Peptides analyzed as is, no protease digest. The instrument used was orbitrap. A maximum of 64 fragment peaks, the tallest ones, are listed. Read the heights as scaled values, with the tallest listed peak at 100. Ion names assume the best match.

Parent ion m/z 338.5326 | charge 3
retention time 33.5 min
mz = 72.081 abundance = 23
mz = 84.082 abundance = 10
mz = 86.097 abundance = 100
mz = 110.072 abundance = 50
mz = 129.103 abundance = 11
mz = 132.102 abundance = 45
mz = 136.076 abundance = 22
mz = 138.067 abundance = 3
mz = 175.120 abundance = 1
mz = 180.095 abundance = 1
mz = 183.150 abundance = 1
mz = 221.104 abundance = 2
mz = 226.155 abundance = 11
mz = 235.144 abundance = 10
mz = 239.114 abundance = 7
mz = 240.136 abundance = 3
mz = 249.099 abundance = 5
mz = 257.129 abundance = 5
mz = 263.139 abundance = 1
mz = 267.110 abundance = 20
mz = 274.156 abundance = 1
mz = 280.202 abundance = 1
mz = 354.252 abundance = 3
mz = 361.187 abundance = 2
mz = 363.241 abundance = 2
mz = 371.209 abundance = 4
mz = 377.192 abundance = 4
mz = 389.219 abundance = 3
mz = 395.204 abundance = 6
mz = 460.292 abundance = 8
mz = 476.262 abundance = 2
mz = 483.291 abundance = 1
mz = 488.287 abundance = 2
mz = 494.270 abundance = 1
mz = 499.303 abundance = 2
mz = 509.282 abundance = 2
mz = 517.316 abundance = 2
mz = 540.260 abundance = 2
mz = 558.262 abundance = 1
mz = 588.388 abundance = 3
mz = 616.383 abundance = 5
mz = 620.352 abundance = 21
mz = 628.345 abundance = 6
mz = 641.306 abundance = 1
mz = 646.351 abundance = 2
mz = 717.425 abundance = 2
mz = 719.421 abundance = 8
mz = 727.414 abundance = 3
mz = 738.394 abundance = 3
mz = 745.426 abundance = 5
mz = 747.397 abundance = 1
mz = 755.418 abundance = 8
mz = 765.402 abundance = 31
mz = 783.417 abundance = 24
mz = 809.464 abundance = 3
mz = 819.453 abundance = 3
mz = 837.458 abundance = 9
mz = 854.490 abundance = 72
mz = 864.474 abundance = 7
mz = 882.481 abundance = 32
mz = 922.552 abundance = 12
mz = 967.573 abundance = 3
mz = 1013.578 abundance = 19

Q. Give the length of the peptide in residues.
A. The peptide has 8 residues.

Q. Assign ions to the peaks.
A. 132.102: y1+ +L, 267.110: b2+ +HE, 395.204: b3+ +K, 620.352: b5+ +PK, 783.417: b6+ +Y, 882.481: b7+ +V, 249.099: b2-H2O+, 377.192: b3-H2O+, 765.402: b6-H2O+, 864.474: b7-H2O+, 239.114: a2+, 755.418: a6+, 854.490: a7+, 1013.578: precursor+, 226.155: int. KP, 235.144: int. YV-CO, 263.139: int. YV, 354.252: int. KPK, 389.219: int. PKY, 483.291: int. EKPK, 488.287: int. PKYV, 517.316: int. KPKY, 72.081: Imm-V, 84.082: Imm-K-NH3, 86.097: Imm-L/I, 110.072: Imm-H, 136.076: Imm-Y

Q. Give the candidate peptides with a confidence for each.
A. HEKPKYVL, 0.98

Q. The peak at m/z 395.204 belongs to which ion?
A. The ion b3+ accounts for m/z 395.204: the first 3 residues (HEK), charge 1+.

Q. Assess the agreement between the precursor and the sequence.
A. By calculation the m/z is 338.5308, which means an error of +5.3 ppm.

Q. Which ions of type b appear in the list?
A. b2, b3, b5, b6 and b7.

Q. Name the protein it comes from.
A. Echinoderm microtubule-associated protein-like 2 (EML2, O95834), residues 249 to 256.